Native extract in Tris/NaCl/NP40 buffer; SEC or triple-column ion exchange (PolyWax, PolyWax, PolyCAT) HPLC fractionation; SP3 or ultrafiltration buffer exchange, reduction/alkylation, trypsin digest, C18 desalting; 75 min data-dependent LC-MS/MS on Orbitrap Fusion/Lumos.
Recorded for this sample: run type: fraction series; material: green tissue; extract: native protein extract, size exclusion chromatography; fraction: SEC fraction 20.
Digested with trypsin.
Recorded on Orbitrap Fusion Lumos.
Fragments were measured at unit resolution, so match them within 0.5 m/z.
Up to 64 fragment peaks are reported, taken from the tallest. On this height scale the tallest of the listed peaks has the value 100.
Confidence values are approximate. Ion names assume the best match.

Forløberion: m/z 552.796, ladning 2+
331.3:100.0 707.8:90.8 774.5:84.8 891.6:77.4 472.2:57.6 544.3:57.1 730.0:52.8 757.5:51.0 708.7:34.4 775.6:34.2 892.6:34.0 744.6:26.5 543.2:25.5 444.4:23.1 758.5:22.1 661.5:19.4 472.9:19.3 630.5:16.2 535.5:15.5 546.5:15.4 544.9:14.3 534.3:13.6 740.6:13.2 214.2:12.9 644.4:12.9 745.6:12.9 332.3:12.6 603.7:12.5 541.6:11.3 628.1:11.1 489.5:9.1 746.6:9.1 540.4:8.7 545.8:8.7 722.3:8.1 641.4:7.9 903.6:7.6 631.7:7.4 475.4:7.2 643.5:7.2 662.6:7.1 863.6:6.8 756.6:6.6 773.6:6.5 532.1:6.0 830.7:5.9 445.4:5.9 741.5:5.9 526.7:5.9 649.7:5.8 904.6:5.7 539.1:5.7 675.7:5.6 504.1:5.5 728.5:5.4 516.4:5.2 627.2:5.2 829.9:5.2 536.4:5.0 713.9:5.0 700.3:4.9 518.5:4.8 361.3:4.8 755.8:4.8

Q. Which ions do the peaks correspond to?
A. {"y3": 331.3, "y4": 444.4, "y5": 630.5, "y6": 744.6, "y7": 891.6, "b2": 214.2, "b3": 361.3, "b4": 475.4, "b5": 661.5, "b6": 774.5, "b5-H2O": 643.5, "b5-NH3": 644.4, "b6-H2O": 756.6, "b6-NH3": 757.5, "precursor-H2O^2+": 544.3, "y4 iso1": 445.4, "y5 iso1": 631.7, "b5 iso1": 662.6, "y6 iso1": 745.6, "b6-NH3 iso1": 758.5, "b6 iso1": 775.6, "y7 iso1": 892.6}

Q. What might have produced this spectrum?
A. VNFNWIPSK (confidence 99%)